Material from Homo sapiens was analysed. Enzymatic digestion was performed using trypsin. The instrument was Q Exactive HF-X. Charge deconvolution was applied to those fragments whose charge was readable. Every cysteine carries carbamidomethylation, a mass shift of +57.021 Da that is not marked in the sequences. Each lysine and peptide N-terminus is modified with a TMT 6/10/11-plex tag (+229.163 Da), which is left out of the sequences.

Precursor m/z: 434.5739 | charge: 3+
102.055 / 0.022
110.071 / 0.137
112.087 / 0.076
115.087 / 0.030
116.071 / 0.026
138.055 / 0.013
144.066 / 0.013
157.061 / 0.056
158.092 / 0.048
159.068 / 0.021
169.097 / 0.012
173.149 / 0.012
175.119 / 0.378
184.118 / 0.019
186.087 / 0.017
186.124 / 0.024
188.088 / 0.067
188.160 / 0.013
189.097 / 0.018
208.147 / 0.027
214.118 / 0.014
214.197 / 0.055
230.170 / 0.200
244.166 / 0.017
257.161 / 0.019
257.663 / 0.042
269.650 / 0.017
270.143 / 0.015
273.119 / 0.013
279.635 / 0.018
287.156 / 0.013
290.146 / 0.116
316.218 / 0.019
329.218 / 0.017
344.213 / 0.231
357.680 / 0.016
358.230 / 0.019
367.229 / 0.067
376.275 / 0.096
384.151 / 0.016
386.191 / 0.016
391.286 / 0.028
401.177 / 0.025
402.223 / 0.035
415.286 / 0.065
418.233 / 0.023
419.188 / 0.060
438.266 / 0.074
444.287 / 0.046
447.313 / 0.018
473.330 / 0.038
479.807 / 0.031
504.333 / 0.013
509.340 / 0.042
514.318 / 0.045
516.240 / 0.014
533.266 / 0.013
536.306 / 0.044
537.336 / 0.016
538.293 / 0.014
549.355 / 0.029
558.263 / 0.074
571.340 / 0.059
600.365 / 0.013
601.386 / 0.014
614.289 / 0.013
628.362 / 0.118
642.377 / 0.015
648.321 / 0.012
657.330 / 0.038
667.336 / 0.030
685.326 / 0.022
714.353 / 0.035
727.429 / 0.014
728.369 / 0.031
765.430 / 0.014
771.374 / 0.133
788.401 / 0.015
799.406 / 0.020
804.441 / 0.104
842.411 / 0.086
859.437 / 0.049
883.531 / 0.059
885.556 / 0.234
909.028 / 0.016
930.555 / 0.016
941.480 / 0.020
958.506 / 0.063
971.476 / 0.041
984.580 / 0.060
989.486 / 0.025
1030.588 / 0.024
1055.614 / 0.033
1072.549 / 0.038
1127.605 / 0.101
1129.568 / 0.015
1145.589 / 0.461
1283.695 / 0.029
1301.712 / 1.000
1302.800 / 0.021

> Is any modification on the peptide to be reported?
No reportable modification.

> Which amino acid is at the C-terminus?
That is arginine (R).

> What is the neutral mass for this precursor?
It comes to 1300.700 Da, via (m/z − 1.00728) × 3.

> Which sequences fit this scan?
1) NVAGGVREDR: firm, 99%

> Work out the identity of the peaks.
1301.71 → p
175.12 → y1
344.21 → b1
230.17 → intact tag
771.37 → y7-NH3
628.36 → b5
290.15 → y2
1127.61 → b9
842.41 → y8-NH3
112.09 → imm R-NH3
558.26 → y4-NH3
415.29 → a2
958.51 → y9
419.19 → y3
883.53 → b7
571.34 → b4
859.44 → y8
158.09 → y1-NH3
514.32 → b3
657.33 → y5-NH3
714.35 → y6-NH3
401.18 → y3-H2O
102.06 → imm E
941.48 → y9-NH3
316.22 → a1
279.64 → y4-NH3++
186.09 → internal AGG
386.19 → y7-NH3++
357.68 → y6-NH3++
788.40 → y7
727.43 → b6
214.12 → internal GGV
273.12 → y2-NH3
600.37 → a5